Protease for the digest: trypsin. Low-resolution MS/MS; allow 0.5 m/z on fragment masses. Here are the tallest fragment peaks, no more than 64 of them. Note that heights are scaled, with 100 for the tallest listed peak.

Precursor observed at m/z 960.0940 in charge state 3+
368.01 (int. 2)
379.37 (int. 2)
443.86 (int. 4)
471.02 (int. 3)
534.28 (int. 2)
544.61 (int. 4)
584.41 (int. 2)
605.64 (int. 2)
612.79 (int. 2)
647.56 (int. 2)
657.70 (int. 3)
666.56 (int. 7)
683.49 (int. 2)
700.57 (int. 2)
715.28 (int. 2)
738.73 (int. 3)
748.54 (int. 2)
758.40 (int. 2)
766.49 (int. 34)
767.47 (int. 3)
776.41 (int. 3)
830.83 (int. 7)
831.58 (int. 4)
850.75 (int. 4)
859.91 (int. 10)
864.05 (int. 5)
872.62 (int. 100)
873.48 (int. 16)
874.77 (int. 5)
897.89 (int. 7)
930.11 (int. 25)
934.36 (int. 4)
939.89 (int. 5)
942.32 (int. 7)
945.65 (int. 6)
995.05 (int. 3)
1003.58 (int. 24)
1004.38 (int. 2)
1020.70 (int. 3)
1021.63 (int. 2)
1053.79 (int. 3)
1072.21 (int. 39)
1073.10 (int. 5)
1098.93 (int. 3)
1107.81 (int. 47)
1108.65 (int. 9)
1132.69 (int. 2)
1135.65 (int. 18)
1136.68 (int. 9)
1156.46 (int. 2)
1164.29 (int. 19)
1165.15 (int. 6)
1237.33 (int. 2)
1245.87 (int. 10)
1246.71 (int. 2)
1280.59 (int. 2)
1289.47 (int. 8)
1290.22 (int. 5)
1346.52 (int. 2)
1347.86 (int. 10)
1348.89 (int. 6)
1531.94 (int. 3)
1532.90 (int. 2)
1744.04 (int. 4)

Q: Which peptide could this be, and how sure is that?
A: TSLSYIAHFDPDAENESDENR(+10)YER(+10)
Confidence in the match: 99%

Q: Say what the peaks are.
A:
- 443.86: y6 2+
- 666.56: y10 2+
- 766.49: y12 2+
- 872.62: y14 2+
- 930.11: y15 2+
- 1003.58: y16 2+
- 1072.21: y17 2+
- 715.28: y17 3+
- 1107.81: y18 2+
- 1164.29: y19 2+
- 1245.87: y20 2+
- 1289.47: y21 2+
- 859.91: y21 3+
- 1020.70: b9
- 1135.65: b10
- 647.56: b6-H2O
- 1347.86: b23 2+ or b12
- 1021.63: b9 M+1
- 1136.68: b10 M+1